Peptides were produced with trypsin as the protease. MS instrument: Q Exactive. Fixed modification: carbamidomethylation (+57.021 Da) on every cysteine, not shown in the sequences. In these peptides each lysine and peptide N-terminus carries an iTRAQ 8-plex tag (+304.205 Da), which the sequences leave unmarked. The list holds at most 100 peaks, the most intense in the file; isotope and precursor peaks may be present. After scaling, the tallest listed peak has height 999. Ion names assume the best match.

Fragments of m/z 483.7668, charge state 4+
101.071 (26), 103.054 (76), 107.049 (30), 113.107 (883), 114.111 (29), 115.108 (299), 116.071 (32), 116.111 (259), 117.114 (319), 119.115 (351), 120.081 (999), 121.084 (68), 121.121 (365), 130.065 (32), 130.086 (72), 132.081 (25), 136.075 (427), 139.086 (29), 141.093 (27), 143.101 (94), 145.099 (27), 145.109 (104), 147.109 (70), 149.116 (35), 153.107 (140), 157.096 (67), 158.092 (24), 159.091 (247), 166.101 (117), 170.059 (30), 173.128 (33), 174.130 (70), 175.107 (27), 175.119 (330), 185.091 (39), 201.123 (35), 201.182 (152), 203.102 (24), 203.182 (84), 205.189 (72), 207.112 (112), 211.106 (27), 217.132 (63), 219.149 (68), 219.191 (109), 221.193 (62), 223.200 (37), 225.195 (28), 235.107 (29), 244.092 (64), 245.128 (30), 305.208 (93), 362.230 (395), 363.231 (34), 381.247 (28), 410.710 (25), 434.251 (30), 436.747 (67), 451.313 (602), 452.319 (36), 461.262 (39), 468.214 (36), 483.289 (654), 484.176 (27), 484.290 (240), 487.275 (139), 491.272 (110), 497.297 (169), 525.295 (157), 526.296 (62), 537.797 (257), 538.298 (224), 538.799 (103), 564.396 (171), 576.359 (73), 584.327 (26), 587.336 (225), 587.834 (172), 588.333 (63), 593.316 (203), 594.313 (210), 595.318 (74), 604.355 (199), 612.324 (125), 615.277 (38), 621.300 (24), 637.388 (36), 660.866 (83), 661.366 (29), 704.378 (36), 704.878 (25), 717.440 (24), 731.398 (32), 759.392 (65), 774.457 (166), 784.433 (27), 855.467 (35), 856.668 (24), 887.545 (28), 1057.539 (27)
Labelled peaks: 175.119 -> y1+ +R | 436.747 -> y7++ | 487.275 -> y8++ +T | 537.797 -> y9++ +T | 587.336 -> y10++ +V | 660.866 -> y11++ +F | 704.378 -> y12++ +S | 362.230 -> b1+ +G | 525.295 -> b2+ +Y | 612.324 -> b3+ +S | 759.392 -> b4+ +F | 158.092 -> y1-NH3+ | 784.433 -> y6-NH3+ | 855.467 -> y7-NH3+ | 1057.539 -> y9-NH3+ | 594.313 -> b3-H2O+ | 497.297 -> a2+ | 584.327 -> a3+ | 731.398 -> a4+ | 136.075 -> immonium Y | 305.208 -> tag ion | 113.107 -> reporter | 114.111 -> reporter | 115.108 -> reporter | 116.111 -> reporter | 117.114 -> reporter | 119.115 -> reporter | 121.121 -> reporter | 363.231 -> b1+ iso1 | 526.296 -> b2+ iso1 | 538.298 -> y9++ iso1 | 538.799 -> y9++ iso2 | 587.834 -> y10++ iso1 | 588.333 -> y10++ iso2 | 595.318 -> b3-H2O+ iso1 | 661.366 -> y11++ iso1 | 704.878 -> y12++ iso1
Assignment: GYSFVTTAEREIVR
Estimated confidence: confident
Molecular formula: C79[13C]7H138N23[15N]O26
Monoisotopic mass: 1931.0419 Da
Error: -2.0 ppm
Intensity explained: 50%
Bonds covered: 8 of 13
Neutral mass: 1931.038 Da
Order not fixed by the main ion series: A8-V13